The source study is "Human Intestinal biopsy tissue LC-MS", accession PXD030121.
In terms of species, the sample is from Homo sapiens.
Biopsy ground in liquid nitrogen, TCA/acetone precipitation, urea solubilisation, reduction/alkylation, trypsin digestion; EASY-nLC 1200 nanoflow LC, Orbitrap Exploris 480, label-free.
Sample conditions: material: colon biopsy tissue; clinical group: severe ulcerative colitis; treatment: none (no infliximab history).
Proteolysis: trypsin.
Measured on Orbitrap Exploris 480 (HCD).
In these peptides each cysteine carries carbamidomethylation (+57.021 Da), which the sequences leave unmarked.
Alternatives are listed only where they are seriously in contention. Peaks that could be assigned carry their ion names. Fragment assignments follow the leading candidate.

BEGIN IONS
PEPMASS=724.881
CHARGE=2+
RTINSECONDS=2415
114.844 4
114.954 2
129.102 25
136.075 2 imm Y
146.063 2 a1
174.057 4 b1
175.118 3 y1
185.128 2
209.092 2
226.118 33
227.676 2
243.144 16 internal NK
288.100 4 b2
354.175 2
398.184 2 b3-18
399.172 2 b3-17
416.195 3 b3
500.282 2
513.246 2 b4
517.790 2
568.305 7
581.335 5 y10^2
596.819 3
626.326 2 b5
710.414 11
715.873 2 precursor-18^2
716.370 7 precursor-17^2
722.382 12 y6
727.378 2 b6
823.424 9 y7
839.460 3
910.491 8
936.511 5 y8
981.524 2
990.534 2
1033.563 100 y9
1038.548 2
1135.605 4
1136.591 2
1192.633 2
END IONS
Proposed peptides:
1) [+42.0106]-MNKPITPSTYVR (0.99)
Monoisotopic mass: 1447.7493 Da; Backbone bonds with an ion: 7 of 11; From protein: Interleukin-1 receptor-associated kinase 4 (IRAK4, Q9NWZ3); Location: 1-12; Taxon: Homo sapiens; Observed mass: 1447.747 Da